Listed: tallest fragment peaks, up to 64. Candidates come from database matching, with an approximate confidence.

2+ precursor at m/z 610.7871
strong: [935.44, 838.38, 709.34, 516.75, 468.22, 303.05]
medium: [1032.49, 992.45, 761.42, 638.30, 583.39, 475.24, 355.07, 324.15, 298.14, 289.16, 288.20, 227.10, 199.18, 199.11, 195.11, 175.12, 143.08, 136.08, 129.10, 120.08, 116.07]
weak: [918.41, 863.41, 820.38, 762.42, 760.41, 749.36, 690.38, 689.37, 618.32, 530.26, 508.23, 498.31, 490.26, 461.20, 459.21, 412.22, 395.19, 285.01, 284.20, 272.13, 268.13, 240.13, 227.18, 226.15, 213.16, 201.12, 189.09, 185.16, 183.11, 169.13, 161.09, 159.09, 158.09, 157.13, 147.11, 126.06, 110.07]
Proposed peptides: {"STPPEAYWNR": "99%"}
Precursor error: -2.1 ppm; Matched intensity: 67%; Bond coverage: 8 of 9; Source protein: N-acetyllactosaminide beta-1,3-N-acetylglucosaminyltransferase 2 (B3GNT2, Q9NY97); Location: 52-61; Organism: Homo sapiens; Precursor neutral mass: 1219.560 Da; Residues the ladder does not order: S1-T2
Peak identities:
175.12,y1
289.16,y2
475.24,y3
638.30,y4
709.34,y5
838.38,y6
935.44,y7
468.22,y7++
1032.49,y8
516.75,y8++
189.09,b2
158.09,y1-NH3
272.13,y2-NH3
918.41,y7-NH3
459.21,y7-H2O++
508.23,y8-NH3++
268.13,b3-H2O
161.09,a2
195.11,PP internal
199.11,TP internal
227.10,PE internal
298.14,PEA internal
324.15,PPE internal
395.19,PPEA internal
461.20,PEAY internal
136.08,Y immonium
159.09,W immonium

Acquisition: Source organism: Homo sapiens. The experiment used HCD for fragmentation.